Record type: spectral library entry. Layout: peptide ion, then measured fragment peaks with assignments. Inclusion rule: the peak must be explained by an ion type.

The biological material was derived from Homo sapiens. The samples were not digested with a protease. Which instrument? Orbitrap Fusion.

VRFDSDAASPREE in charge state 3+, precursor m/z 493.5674
131.0811 14 internal AS-CO
159.0760 22 internal AS
239.1499 57 b2-NH3
254.1610 17 internal PR
256.1757 16 b2
259.0920 12 y2-H2O
263.1025 14 internal FD
300.1424 13 y5-H2O++
309.1483 25 y5++
335.6613 13 y6-H2O++
351.6627 23 b6-H2O++
396.1869 30 b7++
416.1768 19 y3-NH3
419.2035 12 internal RFD
433.2035 35 y3
513.2302 41 y4-NH3
518.2716 123 b4
530.2562 809 y4
587.2891 43 b5-H2O
599.2772 13 y5-H2O
605.3042 92 b5
617.2881 600 y5
670.3136 122 y6-H2O
688.3247 367 y6
702.3207 34 b6-H2O
720.3304 999 b6
741.3506 24 y7-H2O
759.3625 66 y7
773.3572 17 b7-H2O
791.3669 598 b7
834.4095 91 a8
844.3964 11 b8-H2O
862.4041 245 b8
Estimated confidence: very high, 99%